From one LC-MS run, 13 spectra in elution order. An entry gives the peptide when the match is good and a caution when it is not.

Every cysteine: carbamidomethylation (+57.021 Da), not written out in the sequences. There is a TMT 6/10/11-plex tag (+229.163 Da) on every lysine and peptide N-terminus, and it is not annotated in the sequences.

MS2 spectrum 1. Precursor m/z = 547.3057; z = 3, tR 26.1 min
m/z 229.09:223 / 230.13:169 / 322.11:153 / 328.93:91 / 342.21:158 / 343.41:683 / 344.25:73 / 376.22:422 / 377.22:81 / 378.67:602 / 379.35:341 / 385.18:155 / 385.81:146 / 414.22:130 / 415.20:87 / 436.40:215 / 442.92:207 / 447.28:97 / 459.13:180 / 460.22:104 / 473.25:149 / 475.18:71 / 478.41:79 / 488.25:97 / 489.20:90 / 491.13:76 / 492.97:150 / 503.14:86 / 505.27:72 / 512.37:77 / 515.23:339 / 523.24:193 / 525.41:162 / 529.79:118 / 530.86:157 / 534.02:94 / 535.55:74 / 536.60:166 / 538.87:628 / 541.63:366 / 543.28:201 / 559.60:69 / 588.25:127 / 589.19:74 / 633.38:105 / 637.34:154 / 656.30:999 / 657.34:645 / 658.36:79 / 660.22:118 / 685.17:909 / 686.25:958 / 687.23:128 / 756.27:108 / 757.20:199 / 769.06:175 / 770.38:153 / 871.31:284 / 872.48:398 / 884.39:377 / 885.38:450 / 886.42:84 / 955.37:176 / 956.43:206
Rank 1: ALELLDAPEHFR
Probability: 99%
Molecular formula: C72[13C]4H119N18[15N]O21; Matched intensity: 36%; Protein: Transmembrane protein 132A (TMEM132A, Q24JP5)
Fragment assignments: 322.11: y(2), 459.13: y(3), 588.25: y(4), 685.17: y(5), 756.27: y(6), 378.67: y(6)^2, 871.31: y(7), 436.40: y(7)^2, 492.97: y(8)^2, 414.22: b(2), 543.28: b(3), 656.30: b(4), 884.39: b(6), 442.92: b(6)^2, 955.37: b(7), 478.41: b(7)^2, 660.22: b(10)^2, 515.23: a(3)

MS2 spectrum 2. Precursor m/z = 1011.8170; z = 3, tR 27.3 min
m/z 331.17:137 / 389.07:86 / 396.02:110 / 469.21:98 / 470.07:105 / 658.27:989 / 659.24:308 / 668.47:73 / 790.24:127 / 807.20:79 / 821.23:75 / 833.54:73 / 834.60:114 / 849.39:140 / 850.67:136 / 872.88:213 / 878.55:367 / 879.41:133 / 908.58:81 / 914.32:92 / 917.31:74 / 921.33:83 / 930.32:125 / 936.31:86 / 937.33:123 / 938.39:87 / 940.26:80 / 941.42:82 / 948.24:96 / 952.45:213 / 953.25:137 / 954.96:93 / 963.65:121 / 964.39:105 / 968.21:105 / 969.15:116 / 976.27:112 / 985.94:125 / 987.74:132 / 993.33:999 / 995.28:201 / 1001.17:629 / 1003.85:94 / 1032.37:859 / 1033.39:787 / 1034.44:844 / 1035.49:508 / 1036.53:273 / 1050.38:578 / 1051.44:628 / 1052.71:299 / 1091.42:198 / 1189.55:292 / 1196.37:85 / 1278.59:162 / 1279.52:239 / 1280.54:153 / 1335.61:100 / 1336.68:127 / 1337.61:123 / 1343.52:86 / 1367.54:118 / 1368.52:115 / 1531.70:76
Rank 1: unidentified

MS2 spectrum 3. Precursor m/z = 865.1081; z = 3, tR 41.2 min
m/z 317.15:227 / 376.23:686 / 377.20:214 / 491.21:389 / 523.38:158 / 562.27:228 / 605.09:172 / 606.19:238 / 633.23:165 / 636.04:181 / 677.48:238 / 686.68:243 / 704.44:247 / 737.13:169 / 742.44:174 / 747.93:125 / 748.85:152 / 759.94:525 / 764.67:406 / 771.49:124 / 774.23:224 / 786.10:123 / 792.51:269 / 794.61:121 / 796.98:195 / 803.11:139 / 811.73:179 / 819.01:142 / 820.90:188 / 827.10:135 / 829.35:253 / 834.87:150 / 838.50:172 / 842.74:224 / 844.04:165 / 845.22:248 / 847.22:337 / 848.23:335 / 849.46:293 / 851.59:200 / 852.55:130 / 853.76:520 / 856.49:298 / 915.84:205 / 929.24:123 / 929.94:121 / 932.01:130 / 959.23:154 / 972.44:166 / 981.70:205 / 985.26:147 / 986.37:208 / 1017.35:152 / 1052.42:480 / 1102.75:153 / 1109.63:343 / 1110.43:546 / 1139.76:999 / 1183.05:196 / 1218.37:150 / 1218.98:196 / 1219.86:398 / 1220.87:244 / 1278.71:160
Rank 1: SPPLIGSESAYESFLSADDK and a sodium ion in place of a proton (+21.982 Da), position not fixed by the fragments
Probability: 90%
Protein: Microtubule-associated protein 1B (MAP1B, P46821)
Fragment assignments: 376.23: y(1), 491.21: y(2), 606.19: y(3), 677.48: y(4), 764.67: y(5), 748.85: y(11)^2, 792.51: y(12)^2, 929.24: y(15)^2, 317.15: b(1), 794.61: b(6), 959.23: b(16)^2, 1052.42: b(18)^2, 1109.63: b(19)^2, 377.20: y(1) iso1

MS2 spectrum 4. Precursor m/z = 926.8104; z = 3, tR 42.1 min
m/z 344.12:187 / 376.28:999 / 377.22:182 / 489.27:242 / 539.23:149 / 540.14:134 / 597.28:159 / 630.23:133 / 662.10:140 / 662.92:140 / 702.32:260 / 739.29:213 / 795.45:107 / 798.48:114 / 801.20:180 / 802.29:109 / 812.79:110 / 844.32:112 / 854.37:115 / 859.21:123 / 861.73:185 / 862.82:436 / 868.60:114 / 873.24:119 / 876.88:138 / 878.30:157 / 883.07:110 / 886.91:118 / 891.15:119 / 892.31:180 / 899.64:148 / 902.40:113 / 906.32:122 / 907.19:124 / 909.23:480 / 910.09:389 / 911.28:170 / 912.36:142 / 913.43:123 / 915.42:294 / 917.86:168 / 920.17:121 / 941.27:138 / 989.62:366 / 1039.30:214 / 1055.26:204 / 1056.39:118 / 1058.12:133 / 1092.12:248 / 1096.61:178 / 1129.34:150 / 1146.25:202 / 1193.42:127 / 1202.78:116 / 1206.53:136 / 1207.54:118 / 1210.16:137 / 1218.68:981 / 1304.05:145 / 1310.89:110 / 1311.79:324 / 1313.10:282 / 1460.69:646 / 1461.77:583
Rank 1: NPGVGNGDDEAAELMQQVNVLK with a sodium ion in place of a proton (+21.982 Da) (unlocalised)
Probability: 40%
Fragment assignments: 376.28: y(1), 489.27: y(2), 702.32: y(4), 862.82: y(13)^2, 920.17: y(14)^2, 344.12: b(1), 597.28: b(4), 1055.26: b(9), 1206.53: b(10), 739.29: b(13)^2, 989.62: b(17)^2, 630.23: b(11)-18^2, 377.22: y(1) iso1, 1056.39: b(9) iso1, 1207.54: b(10) iso1

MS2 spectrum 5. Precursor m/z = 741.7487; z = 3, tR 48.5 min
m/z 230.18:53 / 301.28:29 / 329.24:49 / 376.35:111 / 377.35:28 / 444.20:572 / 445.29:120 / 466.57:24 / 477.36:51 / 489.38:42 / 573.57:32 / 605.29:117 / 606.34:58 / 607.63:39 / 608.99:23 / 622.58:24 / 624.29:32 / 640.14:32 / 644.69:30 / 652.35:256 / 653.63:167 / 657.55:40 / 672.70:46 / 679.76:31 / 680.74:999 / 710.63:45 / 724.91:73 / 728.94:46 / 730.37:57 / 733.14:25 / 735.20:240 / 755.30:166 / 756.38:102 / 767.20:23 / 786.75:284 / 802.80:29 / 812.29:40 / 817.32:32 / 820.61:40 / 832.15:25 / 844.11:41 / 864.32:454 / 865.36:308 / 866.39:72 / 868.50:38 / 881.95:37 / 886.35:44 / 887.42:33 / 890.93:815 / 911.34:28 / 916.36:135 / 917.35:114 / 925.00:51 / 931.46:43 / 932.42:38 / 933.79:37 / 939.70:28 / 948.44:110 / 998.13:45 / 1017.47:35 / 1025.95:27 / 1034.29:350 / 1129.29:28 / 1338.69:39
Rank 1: VDPVDGVVLVDPDYLK and a sodium ion in place of a proton (+21.982 Da), position not fixed by the fragments
Probability: 90%
Protein: Beta-arrestin-2 (ARRB2, P32121)
Fragment assignments: 376.35: y(1), 489.38: y(2), 652.35: y(3), 864.32: y(5), 735.20: y(11)^2, 890.93: y(14)^2, 948.44: y(15)^2, 329.24: b(1), 444.20: b(2), 755.30: b(5), 812.29: b(6), 911.34: b(7), 680.74: b(11)^2, 728.94: b(12)^2, 786.75: b(13)^2, 301.28: a(1), 377.35: y(1) iso1, 445.29: b(2) iso1, 756.38: b(5) iso1, 865.36: y(5) iso1

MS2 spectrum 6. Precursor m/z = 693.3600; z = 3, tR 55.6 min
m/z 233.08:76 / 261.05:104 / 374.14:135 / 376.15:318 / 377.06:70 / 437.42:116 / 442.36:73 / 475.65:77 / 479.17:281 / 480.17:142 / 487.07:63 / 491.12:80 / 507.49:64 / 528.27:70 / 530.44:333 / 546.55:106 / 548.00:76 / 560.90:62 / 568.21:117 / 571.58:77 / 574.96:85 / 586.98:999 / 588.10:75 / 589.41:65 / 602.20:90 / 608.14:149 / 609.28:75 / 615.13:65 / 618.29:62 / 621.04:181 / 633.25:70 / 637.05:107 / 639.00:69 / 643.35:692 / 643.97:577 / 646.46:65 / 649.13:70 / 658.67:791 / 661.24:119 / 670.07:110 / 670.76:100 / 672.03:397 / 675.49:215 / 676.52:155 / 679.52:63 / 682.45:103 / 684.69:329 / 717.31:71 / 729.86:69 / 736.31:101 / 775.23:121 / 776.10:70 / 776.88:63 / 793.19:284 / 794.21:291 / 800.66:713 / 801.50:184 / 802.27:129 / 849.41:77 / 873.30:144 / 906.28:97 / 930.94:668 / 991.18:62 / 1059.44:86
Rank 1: DASVAEAWLLGQEPYLS
Probability: 90%
Molecular formula: C92[13C]4H145N20[15N]O30; Matched intensity: 46%; Protein: Spectrin beta chain, non-erythrocytic 1 (SPTBN1, Q01082)
Fragment assignments: 479.17: y(4), 608.14: y(5), 736.31: y(6), 793.19: y(7), 906.28: y(8), 602.20: b(4), 873.30: b(7), 1059.44: b(8), 530.44: b(8)^2, 586.98: b(9)^2, 643.35: b(10)^2, 672.03: b(11)^2, 800.66: b(13)^2, 930.94: b(15)^2, 775.23: y(7)-18, 609.28: y(5) iso1, 776.10: y(7)-18 iso1

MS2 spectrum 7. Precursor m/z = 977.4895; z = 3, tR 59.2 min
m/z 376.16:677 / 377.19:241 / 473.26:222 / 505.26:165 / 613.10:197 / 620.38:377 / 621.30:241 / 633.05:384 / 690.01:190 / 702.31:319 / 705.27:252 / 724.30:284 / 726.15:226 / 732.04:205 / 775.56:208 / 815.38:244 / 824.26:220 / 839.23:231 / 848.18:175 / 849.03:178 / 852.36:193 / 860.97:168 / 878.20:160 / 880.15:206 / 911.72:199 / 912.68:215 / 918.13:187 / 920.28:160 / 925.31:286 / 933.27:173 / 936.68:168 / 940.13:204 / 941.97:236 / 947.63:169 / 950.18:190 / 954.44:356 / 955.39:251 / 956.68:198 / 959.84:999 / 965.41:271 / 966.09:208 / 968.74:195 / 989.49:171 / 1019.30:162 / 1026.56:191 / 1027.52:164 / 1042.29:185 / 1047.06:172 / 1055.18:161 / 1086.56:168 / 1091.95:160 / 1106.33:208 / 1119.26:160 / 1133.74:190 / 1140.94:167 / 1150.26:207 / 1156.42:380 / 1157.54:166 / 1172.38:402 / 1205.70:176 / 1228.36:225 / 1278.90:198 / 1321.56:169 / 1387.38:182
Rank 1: FVHLLDQSDQDFQEELDLMK with a sodium ion in place of a proton (+21.982 Da); the site is not settled
Probability: 90%
Protein: Ras GTPase-activating-like protein IQGAP1 (IQGAP1, P46940)
Fragment assignments: 376.16: y(1), 620.38: y(3), 1106.33: y(7), 824.26: y(11)^2, 925.31: y(13)^2, 1228.36: y(18)^2, 613.10: b(3), 726.15: b(4), 954.44: b(6), 775.56: b(11)^2, 849.03: b(12)^2, 1042.29: b(15)^2, 1156.42: b(17)^2, 955.39: b(6) iso1

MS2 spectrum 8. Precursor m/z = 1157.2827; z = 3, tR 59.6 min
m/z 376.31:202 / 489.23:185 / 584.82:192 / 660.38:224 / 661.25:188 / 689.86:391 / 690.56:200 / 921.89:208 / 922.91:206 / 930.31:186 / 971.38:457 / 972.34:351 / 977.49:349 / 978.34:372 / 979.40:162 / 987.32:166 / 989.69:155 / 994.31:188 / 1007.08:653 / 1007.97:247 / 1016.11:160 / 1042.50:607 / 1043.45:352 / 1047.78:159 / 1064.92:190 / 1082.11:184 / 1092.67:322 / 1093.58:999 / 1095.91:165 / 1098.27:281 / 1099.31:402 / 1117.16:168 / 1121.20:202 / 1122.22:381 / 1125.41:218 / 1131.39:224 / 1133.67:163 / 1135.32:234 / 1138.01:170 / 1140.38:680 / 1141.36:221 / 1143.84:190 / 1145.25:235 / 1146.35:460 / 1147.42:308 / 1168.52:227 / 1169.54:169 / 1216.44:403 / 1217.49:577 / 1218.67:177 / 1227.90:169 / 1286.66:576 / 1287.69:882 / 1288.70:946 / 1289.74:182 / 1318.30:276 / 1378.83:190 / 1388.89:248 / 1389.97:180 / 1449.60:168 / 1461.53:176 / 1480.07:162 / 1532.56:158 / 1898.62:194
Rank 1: GYPLPDDSEDPVVDIVAATPVIN[Deamidated]GQSLTK
Probability: 70%
Fragment assignments: 376.31: y(1), 977.49: y(7), 489.23: y(7)^2, 1286.66: y(10), 978.34: y(17)^2, 987.32: b(7), 1318.30: b(10), 921.89: b(15)^2, 971.38: b(16)^2, 1042.50: b(18)^2, 1092.67: b(19)^2, 660.38: b(4) or y(4)-17

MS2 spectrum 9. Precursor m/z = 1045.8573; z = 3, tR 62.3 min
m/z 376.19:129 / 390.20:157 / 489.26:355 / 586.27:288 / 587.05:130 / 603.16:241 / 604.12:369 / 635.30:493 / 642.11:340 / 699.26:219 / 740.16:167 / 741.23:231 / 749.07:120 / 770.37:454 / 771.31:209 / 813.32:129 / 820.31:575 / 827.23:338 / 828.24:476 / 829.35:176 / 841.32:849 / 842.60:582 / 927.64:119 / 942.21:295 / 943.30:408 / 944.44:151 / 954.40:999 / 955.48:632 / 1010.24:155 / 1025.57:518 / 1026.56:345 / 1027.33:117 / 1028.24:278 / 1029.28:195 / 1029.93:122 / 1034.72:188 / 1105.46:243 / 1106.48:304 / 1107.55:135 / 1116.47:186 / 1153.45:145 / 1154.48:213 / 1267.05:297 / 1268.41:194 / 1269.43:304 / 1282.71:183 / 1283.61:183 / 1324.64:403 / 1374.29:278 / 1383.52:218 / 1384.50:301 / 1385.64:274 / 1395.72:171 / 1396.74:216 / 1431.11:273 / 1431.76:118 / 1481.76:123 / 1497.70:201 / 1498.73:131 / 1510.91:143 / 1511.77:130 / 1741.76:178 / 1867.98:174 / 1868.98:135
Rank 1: VEQIAAIAQELNELDYYDSHN[Deamidated]VNTR
Probability: 80%
Alternative assignments: VEQIAAIAQELN[Deamidated]ELDYYDSHNVNTR - 15%
Protein: Alpha-actinin-4 (ACTN4, O43707)
Fragment assignments, taking the likeliest candidate: 390.20: y(3), 489.26: y(4), 604.12: y(5), 741.23: y(6), 828.24: y(7), 943.30: y(8), 1106.48: y(9), 1269.43: y(10), 635.30: y(10)^2, 1384.50: y(11), 1497.70: y(12), 749.07: y(12)^2, 927.64: y(15)^2, 586.27: b(3), 699.26: b(4), 770.37: b(5), 841.32: b(6), 954.40: b(7), 1025.57: b(8), 1153.45: b(9), 1282.71: b(10), 1395.72: b(11), 820.31: b(13)^2, 1154.48: b(18)^2, 1324.64: b(21)^2, 1431.11: b(23)^2, 813.32: y(21)^3 or a(6), 771.31: b(5) iso1, 829.35: y(7) iso1, 944.44: y(8) iso1, 955.48: b(7) iso1, 1026.56: b(8) iso1, 1107.55: y(9) iso1, 1283.61: b(10) iso1, 1385.64: y(11) iso1, 1498.73: y(12) iso1

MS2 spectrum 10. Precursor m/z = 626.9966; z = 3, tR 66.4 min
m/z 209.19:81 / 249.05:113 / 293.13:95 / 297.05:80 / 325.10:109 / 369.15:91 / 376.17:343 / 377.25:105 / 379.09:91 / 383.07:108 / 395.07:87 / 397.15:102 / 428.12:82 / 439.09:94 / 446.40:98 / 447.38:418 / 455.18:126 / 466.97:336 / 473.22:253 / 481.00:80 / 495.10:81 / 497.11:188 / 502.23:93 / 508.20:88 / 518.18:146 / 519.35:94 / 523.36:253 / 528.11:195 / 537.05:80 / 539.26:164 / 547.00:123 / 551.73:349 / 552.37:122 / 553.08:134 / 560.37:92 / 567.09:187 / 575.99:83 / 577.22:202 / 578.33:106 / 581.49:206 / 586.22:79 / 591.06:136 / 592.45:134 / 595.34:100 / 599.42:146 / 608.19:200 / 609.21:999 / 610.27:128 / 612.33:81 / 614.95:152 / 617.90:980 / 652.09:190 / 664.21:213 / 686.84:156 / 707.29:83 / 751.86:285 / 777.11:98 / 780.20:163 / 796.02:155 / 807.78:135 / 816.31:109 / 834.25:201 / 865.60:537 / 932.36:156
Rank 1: SLEMLELGLSEAQVM
Probability: 90%
Molecular formula: C78[13C]4H140N17[15N]O27S2; Matched intensity: 23%; Protein: Kinesin light chain 1 (KLC1, Q07866)
Fragment assignments: 249.05: y(2), 577.22: y(5), 664.21: y(6), 834.25: y(8), 932.36: b(6), 523.36: b(7)^2, 551.73: b(8)^2, 608.19: b(9)^2, 751.86: b(12)^2, 865.60: b(14)^2, 586.22: y(11)-18^2

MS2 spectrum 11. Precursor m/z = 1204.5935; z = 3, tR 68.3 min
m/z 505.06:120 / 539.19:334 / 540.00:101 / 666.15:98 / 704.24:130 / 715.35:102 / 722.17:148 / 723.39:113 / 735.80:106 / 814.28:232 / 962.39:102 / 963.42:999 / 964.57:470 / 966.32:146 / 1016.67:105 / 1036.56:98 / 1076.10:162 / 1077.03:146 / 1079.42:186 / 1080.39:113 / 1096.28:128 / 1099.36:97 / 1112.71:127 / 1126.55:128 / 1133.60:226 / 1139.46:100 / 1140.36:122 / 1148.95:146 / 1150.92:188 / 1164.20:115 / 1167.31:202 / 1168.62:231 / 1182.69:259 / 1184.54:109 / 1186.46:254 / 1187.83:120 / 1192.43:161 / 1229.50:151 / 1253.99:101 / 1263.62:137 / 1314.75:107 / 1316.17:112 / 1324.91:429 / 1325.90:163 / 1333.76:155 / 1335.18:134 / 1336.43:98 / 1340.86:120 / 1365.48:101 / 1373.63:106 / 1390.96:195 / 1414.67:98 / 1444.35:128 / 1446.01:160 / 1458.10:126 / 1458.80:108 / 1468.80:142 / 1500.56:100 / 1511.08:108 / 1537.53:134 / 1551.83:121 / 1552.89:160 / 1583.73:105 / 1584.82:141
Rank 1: EFTDLMIEMEDQTN[Deamidated]DVHEAGIPVLDYK
Probability: 45%
Alternative assignments: EFTDLMIEMEDQTNDVHEAGIPVLDYK as its M+1 isotope - 30%; EFTDLMIEMEDQ[Deamidated]TNDVHEAGIPVLDYK - 10%
Protein: Plexin-B2 (PLXNB2, O15031)
Fragment assignments, taking the likeliest candidate: 539.19: y(2), 963.42: y(6), 1133.60: y(8), 1333.76: y(10), 735.80: y(11)^2, 1446.01: y(23)^2, 722.17: b(4), 966.32: b(6), 1079.42: b(7), 1583.73: b(11), 1140.36: b(17)^2, 1324.91: b(21)^2, 1373.63: b(22)^2, 1537.53: b(25)^2, 1551.83: y(12)-18, 704.24: b(4)-18, 1316.17: b(21)-18^2, 540.00: y(2) iso1, 1080.39: b(7) iso1

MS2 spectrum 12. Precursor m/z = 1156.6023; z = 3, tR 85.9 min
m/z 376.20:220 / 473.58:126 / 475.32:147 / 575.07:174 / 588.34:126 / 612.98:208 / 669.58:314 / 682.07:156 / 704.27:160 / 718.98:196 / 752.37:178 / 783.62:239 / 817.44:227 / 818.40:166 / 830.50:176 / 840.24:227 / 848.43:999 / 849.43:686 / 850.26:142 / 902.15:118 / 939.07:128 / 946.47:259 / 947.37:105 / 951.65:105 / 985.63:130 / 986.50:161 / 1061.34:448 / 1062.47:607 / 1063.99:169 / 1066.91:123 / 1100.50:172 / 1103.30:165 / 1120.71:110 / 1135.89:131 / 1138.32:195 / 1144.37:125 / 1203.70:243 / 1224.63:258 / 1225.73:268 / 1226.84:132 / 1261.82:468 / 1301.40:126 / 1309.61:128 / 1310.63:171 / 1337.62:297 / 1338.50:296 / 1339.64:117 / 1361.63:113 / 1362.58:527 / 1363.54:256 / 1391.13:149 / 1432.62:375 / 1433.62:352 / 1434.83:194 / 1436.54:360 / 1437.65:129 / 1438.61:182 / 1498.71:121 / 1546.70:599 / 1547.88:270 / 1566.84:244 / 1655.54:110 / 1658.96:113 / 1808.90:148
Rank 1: SEEELEDYIVEIEILATCDHPYIVK as its M+2 isotope
Probability: 99%
Molecular formula: C150[13C]8H247N31[15N]2O51S; Matched intensity: 47%; Protein: Serine/threonine-protein kinase 10 (STK10, O94804)
Fragment assignments: 376.20: y(1), 475.32: y(2), 588.34: y(3), 848.43: y(5), 985.63: y(6), 1100.50: y(7), 1361.63: y(9), 1432.62: y(10), 1658.96: y(12), 575.07: b(3), 704.27: b(4), 817.44: b(5), 946.47: b(6), 1061.34: b(7), 1224.63: b(8), 1337.62: b(9), 669.58: b(9)^2, 1436.54: b(10), 718.98: b(10)^2, 840.24: b(12)^2, 1309.61: b(20)^2 or a(9), 849.43: y(5) iso1, 947.37: b(6) iso1, 1338.50: b(9) iso1, 1433.62: y(10) iso1, 1437.65: b(10) iso1

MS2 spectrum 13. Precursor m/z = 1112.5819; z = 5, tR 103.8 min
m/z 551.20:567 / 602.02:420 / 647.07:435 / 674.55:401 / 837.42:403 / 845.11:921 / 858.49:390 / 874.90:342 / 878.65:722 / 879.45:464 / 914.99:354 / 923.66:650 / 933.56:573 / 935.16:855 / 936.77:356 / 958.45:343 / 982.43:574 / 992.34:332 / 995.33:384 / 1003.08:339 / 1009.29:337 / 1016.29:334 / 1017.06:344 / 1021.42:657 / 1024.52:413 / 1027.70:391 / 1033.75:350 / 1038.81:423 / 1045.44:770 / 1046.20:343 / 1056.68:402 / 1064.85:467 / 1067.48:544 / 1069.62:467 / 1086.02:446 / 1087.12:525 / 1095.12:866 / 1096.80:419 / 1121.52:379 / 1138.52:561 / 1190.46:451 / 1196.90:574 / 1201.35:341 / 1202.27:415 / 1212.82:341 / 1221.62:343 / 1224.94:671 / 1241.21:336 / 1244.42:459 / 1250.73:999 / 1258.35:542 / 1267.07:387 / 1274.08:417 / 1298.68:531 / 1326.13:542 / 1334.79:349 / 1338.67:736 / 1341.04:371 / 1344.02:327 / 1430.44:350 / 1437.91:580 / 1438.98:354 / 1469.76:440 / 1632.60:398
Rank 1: CNCRMYYISYSHDIDPELATQIKPPEVLENQEKEDLLK as its M+3 isotope
Probability: 40%
Alternative assignments: VNPSQTHNNLYAWGQETGAPILTDDVSLQVFM[Oxidation]DHLKKLAVSSAC - 15%
Fragment assignments, taking the likeliest candidate: 1469.76: y(19)^2, 1274.08: b(18)^2

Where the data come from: Organism: Homo sapiens. The sample: material: cells (streptavidin-enriched proximity-labeled proteins); genotype: doxycycline-inducible AT1R-APEX overexpression; extract: biotin-streptavidin enrichment; method: TMT multiplexed labeling, Orbitrap. Proteins were digested with trypsin. Fragmentation was carried out by CID. The fragment scans are low resolution (about ±0.5 m/z).